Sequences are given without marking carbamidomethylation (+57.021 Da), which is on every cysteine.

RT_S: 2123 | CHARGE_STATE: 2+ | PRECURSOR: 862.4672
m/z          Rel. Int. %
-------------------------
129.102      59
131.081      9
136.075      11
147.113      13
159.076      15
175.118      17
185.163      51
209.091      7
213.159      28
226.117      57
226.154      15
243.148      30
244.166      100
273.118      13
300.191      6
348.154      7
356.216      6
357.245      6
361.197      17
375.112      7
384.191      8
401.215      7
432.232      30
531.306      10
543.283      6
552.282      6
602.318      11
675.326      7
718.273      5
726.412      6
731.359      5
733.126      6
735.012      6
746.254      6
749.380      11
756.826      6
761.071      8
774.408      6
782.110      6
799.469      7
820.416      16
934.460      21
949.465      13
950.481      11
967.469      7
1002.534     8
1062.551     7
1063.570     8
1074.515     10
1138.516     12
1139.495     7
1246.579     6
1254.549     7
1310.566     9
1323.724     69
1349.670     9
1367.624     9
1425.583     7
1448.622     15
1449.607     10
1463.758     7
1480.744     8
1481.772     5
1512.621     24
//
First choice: SANKPYIEVTYTIPK
Probability: 99%
Elemental formula: C80H126N18O24
Precursor error: +0.4 ppm
Bonds covered: 9 of 14
Protein: tRNA nuclease WapA (wapA, Q07833)
Protein positions: 475-489
Peak assignments:
ion	m/z
y1 +K	147.113
y2 +P	244.166
y3 +I	357.245
y11	1323.724
y12^2+ +K	726.412
b2 +SA	159.076
b3 +N	273.118
b4 +K	401.215
b7 +PYI	774.408
b9 +EV	1002.534
b10^2+ +T	552.282
b13 +YTI	1480.744
y1-18	129.102
y2-18	226.154
b4-17	384.191
b10-18^2+	543.283
b12-18	1349.670
b13-17	1463.758
a2	131.081
internal PYIEV	602.318
immonium Y	136.075

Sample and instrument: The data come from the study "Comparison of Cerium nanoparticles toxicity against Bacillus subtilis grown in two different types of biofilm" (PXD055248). Species of origin: Bacillus subtilis. Proteins were subjected to digestion with trypsin. Instrument: Q Exactive.